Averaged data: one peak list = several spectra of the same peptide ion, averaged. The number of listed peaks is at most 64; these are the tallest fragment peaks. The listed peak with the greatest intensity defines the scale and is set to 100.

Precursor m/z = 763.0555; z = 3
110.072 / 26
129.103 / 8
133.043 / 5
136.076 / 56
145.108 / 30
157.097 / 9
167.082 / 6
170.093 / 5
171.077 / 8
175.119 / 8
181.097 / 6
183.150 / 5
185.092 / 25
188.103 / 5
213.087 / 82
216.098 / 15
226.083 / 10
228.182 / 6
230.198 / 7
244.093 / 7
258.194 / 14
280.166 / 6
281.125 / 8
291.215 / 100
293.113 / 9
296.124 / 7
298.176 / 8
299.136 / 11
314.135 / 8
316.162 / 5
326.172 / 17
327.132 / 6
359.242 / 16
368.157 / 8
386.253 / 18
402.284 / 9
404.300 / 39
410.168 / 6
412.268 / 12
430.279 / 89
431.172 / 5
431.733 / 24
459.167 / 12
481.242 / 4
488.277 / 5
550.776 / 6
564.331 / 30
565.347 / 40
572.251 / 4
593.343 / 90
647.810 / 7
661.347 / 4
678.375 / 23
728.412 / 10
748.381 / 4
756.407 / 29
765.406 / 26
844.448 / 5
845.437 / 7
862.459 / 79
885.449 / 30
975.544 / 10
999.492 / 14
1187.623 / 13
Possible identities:
* (+144.10)-LTAYYENTPDLPSNC(+57.02)IK(+144.10)	almost certain
Monoisotopic mass: 2286.1446 Da
Matched intensity: 89%
Order taken from the database: P9-D10
Ions assigned: {"y1": 291.215, "b4": 593.343, "b3": 430.279, "int(PD)": 213.087, "y6": 862.459, "imm Y": 136.076, "a4": 565.347, "y2": 404.300, "y3": 564.331, "b6": 885.449, "tag ion": 145.108, "b5": 756.407, "y5": 765.406, "int(PS)": 185.092, "y6^2+": 431.733, "y4": 678.375, "int(PDL)": 326.172, "b2": 359.242, "int(NT)": 216.098, "b1": 258.194, "b7": 999.492, "y9": 1187.623, "b3-18": 412.268, "int(PSNC(+57.02))": 459.167, "int(PSN)": 299.136, "a5": 728.412, "y7": 975.544, "int(EN-18)": 226.083, "a3": 402.284, "int(PS-28)": 157.097, "int(YE)": 293.113, "int(TPD)": 314.135, "int(PSN-18)": 281.125, "int(LPS)": 298.176, "a1": 230.198, "int(TPD-18)": 296.124, "int(EN)": 244.093, "y6-17": 845.437, "int(YY)": 327.132, "int(LPS-18)": 280.166, "int(PS-18)": 167.082, "y7^2+": 488.277, "y6-18": 844.448, "int(NT-28)": 188.103, "imm C(cam)": 133.043, "int(PSNC(+57.02)I)": 572.251, "y5-17": 748.381, "y4-17": 661.347}

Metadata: Sample organism: Plasmodium falciparum. Precursors were fragmented using HCD.